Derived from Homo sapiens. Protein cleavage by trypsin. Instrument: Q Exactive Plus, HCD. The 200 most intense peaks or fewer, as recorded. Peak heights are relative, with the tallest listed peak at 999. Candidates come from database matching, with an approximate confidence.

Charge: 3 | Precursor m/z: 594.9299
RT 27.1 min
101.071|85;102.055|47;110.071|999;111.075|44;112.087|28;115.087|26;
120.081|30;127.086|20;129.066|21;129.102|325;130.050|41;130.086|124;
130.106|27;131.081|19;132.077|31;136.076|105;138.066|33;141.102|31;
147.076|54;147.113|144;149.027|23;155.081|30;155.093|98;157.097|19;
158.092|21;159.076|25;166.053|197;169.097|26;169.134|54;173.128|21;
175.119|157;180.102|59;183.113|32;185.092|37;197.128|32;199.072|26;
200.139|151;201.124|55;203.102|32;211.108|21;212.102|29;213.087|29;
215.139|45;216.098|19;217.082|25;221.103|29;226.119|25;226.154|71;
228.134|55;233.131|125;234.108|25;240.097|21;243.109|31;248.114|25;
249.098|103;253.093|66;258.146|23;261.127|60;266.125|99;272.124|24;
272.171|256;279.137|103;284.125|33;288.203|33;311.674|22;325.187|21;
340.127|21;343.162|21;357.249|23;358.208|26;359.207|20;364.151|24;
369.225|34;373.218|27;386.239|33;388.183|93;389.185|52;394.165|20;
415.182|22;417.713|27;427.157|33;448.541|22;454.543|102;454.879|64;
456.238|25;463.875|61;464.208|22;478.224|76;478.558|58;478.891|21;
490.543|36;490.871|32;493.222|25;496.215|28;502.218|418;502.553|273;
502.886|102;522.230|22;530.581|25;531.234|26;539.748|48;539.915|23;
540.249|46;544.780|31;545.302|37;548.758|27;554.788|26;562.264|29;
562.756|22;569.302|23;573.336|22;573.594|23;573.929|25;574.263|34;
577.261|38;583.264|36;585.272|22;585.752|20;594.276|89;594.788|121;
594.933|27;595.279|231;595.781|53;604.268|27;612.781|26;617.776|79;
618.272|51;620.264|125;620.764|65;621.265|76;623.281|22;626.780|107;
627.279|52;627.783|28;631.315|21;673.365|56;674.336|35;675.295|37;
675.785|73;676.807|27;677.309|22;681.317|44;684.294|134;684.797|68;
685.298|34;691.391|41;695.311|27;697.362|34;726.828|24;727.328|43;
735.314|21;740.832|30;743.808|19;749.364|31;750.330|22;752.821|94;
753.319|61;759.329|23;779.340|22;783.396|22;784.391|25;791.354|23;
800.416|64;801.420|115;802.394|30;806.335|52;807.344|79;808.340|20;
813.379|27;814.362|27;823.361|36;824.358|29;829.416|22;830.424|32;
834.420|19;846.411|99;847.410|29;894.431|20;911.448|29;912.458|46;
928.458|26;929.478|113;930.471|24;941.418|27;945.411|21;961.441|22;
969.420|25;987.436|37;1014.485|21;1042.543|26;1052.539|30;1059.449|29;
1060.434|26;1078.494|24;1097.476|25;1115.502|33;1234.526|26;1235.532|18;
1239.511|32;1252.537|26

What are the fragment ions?
110.07	imm(H)
166.05	y1
626.78	b11^2
249.10	b2-NH3
279.14	y2
266.13	b2
752.82	b13^2
101.07	imm(Q)
617.78	b11-H2O^2
753.32	b13^2 M+1
261.13	y2-H2O
627.28	b11^2 M+1
618.27	b11-H2O^2 M+1
539.75	b9^2
102.06	imm(E)
540.25	b9^2 M+1
215.14	y2-CH4SO
111.08	imm(H) M+1
727.33	y13-CH4SO^2
583.26	b10^2
823.36	y14^2
574.26	b10-H2O^2
427.16	int. DSSH
627.78	b11^2 M+2
112.09	imm(R-NH3)
417.71	b7^2
814.36	y14-H2O^2
695.31	b12^2
531.23	b9-NH3^2
248.11	b2-H2O
573.93	precursor-CH4SO^3 M+1
1078.49	b9
791.35	y14-CH4SO^2
759.33	y13^2
573.59	precursor-CH4SO^3
750.33	y13-H2O^2
311.67	b5^2
340.13	int. SHD
394.17	y3
834.42	b7
743.81	b13-H2O^2

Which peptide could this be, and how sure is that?
#1 HQSLRPDEDSSHDLM[+15.9949]: 99%

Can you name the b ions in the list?
b2, b5, b7, b9, b10, b11, b12 and b13.